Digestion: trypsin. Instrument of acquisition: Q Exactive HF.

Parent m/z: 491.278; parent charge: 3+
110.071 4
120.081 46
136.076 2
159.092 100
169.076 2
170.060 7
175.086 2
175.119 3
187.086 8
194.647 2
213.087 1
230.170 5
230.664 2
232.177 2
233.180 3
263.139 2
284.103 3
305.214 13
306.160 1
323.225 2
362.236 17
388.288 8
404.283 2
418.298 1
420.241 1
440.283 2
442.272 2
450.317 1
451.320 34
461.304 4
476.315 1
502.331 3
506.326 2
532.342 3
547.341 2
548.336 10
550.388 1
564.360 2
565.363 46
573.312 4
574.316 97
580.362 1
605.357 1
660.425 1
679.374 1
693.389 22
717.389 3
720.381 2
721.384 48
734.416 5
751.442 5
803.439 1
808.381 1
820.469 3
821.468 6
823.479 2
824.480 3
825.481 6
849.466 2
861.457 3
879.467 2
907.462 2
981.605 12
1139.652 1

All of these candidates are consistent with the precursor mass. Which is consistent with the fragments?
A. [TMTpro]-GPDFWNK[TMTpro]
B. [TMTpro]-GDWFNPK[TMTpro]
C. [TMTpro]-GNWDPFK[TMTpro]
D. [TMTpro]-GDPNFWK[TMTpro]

[TMTpro]-GPDFWNK[TMTpro], choice A.

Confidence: 0.99
Peaks accounted for: 159.09 (W immonium), 574.32 (b3), 721.38 (b4), 565.36 (y2), 120.08 (F immonium), 451.32 (y1), 693.39 (a4), 362.24 (b1), 305.21 (tag ion), 548.34 (y2-NH3), 751.44 (y3), 734.42 (y3-NH3), 879.47 (a5), 907.46 (b5), 213.09 (int. PD)